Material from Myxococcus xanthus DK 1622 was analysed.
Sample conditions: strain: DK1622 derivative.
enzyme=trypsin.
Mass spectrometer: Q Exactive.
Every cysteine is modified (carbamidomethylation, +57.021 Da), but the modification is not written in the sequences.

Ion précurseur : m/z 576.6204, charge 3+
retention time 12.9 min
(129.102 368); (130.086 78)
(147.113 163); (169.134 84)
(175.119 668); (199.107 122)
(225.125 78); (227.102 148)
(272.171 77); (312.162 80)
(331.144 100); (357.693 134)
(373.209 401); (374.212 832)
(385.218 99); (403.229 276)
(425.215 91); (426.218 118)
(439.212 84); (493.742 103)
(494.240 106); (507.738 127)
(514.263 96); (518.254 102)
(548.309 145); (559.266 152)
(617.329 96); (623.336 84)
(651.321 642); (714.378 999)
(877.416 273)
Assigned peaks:
175.119	y1
199.107	internal PE-CO
227.102	internal PE
357.693	y6++
385.218	b3
403.229	y3
426.218	y7++
439.212	b7++
507.738	b8++
514.263	b4
518.254	y4
617.329	y5
651.321	b5
714.378	y6
877.416	b7
What it could be:
1. LRDEHPEHPVDVER 99%
Modified residues: none; Calculated mass: 1726.8387 Da; Mass error: +0.4 ppm; Cleavages seen: 9 of 13; Residues the ladder does not order: L1-D3, P6-E7, V12-E13